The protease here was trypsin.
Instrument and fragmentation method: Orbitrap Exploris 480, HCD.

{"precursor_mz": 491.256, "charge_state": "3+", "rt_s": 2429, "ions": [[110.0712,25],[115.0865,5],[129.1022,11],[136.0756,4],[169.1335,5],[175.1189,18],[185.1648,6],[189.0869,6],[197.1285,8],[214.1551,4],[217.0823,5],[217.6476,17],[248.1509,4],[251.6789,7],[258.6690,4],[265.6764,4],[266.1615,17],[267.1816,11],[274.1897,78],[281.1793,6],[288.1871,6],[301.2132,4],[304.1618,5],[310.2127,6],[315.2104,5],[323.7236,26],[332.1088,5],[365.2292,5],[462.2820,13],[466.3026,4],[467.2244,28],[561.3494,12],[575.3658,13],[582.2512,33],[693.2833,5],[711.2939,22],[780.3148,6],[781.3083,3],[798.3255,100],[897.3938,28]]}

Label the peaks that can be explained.
mz,ion
110.0712,Imm-H
136.0756,Imm-Y
169.1335,int PV-CO
175.1189,y1
189.0869,int SE-CO
197.1285,int PV
217.0823,int SE
248.1509,b2-H2O
266.1615,b2
288.1871,b5++
304.1618,y2
310.2127,int PVI
332.1088,int SED
462.2820,b4
467.2244,y3
575.3658,b5
582.2512,y4
693.2833,y5-H2O
711.2939,y5
780.3148,y6-H2O
798.3255,y6
897.3938,y7

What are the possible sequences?
HKPVIVSEDYER (confidence 99%)